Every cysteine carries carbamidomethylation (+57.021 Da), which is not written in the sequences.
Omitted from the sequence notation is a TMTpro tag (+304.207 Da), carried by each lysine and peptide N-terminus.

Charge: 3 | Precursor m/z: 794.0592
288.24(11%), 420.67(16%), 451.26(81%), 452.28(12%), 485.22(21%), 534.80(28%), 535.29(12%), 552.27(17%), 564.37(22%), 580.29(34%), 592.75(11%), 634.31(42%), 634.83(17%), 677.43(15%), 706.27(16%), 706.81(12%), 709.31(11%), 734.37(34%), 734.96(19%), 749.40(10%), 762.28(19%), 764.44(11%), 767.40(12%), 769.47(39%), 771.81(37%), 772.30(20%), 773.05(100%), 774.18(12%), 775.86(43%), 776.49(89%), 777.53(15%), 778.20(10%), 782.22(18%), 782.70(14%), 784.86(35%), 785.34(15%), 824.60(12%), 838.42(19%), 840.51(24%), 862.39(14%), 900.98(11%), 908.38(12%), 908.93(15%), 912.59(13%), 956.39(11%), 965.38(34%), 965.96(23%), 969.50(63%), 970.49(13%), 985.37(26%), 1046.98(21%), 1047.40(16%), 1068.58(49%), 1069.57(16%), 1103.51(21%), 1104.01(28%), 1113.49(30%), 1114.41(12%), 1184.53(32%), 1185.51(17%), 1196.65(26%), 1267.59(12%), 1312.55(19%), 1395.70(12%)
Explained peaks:
y2 +LR 288.24
y3 +Y 451.26
y4 +E 580.29
y5 +E 709.31
y6 +E 838.42
y7 +M[Oxidation] 985.37
y8 +Q 1113.49
y9 +A 1184.53
y9^2 592.75
y10 +Q 1312.55
y11^2 +V 706.27
b4 769.47
b5 +A 840.51
b6 +E 969.50
b7 +V 1068.58
b8 +Q 1196.65
b9 +A 1267.59
b9^2 634.31
b10 +Q 1395.70
b11^2 +M[Oxidation] 771.81
b13^2 +EE 900.98
b14^2 +E 965.38
b15^2 +Y 1046.98
b16^2 +L 1104.01
y3 isotope 452.28
b6 isotope 970.49
b7 isotope 1069.57
y8 isotope 1114.41
y9 isotope 1185.51
Matches:
#1 YTSIAEVQAQM[Oxidation]EEEYLR: high, 99%
Elemental formula: C97[13C]7H163N23[15N]2O36S
Monoisotopic mass: 2379.1589 Da
Precursor error: -1.3 ppm
Backbone bonds with an ion: 13 of 16
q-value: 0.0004
Source protein: Striatin-interacting protein 1 (STRIP1, Q5VSL9)
Position in protein: 475-491
Residues the ladder does not order: Y1-I4

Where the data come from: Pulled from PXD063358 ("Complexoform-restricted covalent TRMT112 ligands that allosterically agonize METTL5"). The sample was obtained from Homo sapiens. The protein sample was treated with trypsin for digestion. Ions fragmented via CID. Fragment tolerance: 0.5 m/z.